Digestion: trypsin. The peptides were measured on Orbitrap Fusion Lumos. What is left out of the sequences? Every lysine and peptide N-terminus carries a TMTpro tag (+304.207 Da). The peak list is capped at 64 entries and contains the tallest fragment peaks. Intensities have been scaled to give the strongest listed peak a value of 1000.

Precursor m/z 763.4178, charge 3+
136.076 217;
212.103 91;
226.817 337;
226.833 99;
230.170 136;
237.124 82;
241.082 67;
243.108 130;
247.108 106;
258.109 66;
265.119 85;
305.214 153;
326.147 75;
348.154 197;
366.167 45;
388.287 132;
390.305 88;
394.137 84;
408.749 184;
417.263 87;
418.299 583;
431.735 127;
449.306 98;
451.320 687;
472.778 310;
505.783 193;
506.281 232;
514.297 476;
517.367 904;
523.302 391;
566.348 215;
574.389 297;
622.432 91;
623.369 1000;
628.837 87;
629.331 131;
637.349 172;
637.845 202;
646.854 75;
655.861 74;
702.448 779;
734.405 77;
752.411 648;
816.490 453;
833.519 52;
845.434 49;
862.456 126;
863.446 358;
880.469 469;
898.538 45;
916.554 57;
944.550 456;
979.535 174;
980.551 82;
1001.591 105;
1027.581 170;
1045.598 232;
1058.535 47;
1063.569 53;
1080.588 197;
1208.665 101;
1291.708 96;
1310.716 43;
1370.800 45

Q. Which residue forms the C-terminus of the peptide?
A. Lysine (K)

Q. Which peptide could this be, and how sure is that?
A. LVGQNQTYTVQEGDK
Match probability: 99%
Could also be: -

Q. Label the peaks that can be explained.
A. 136.076 [imm Y]; 237.124 [internal-TY-CO]; 243.108 [internal-QN]; 247.108 [internal-TY-H2O]; 258.109 [internal-QE]; 265.119 [internal-TY]; 305.214 [whole tag]; 348.154 [internal-TYT-H2O]; 366.167 [internal-TYT]; 390.305 [a1+]; 418.299 [b1+]; 431.735 [y5-H2O++]; 451.320 [y1+]; 517.367 [b2+]; 566.348 [y2+]; 574.389 [b3+]; 623.369 [y3+]; 702.448 [b4+]; 734.405 [y4-H2O+]; 752.411 [y4+]; 816.490 [b5+]; 862.456 [y5-H2O+]; 863.446 [y5-NH3+]; 880.469 [y5+]; 916.554 [a6+]; 944.550 [b6+]; 979.535 [y6+]; 1027.581 [b7-H2O+]; 1045.598 [b7+]; 1063.569 [y7-NH3+]; 1080.588 [y7+]; 1208.665 [b8+]; 1291.708 [b9-H2O+]

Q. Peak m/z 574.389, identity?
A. The peak at m/z 574.389 belongs to b3+, i.e. the first 3 residues (LVG), charge 1+.